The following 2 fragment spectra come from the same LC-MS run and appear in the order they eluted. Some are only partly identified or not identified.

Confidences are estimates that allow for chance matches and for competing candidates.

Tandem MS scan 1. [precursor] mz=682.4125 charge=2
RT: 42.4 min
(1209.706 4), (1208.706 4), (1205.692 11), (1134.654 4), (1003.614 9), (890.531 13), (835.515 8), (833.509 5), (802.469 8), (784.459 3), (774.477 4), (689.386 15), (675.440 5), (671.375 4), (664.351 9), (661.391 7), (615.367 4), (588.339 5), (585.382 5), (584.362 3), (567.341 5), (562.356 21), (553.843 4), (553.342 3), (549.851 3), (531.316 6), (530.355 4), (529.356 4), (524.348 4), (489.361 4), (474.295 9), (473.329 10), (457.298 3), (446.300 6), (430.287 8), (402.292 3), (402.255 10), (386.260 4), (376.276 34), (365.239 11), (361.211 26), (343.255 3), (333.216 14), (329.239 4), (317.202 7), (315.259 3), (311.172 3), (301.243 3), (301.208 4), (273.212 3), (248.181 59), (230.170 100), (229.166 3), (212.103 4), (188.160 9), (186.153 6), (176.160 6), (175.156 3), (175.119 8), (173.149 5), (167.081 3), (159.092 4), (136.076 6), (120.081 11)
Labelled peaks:
159.092,imm W
230.170,cleaved tag
376.276,y1
531.316,b2
562.356,y2
588.339,b3
661.391,a4
671.375,b4-H2O
675.440,y3
689.386,b4
774.477,a5
784.459,b5-H2O
802.469,b5
833.509,y5
Hits:
#1 [Acetyl]-MK[TMT6plex]GTLWK[TMT6plex] | 0.70

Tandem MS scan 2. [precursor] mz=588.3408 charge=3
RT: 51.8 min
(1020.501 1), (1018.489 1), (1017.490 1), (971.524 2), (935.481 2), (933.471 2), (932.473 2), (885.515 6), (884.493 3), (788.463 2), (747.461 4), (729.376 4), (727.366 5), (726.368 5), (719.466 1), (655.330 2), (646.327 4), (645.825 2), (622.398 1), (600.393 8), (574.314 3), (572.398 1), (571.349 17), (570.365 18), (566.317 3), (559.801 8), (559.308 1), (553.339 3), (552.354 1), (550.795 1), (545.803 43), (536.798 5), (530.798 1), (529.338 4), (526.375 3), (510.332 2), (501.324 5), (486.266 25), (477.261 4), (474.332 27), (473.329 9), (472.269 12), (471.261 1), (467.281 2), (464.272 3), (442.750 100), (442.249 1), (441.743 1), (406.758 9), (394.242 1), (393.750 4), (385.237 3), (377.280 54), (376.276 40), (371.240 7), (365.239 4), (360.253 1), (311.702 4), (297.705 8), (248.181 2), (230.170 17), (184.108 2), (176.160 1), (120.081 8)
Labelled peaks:
120.081,imm F
230.170,cleaved tag
371.240,y3-H2O
473.329,a3
501.324,b3
572.398,a4
600.393,b4
719.466,a5
747.461,b5
788.463,y7
885.515,y8
Hits:
#1 [TMT6plex]-TGLVFMPGTIQLTR | 0.50

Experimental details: This sample is of Rattus norvegicus origin. The sample: material: whole brain. Enzyme used for proteolysis: trypsin. The measurements used Orbitrap Fusion as the mass spectrometer and HCD for fragmentation.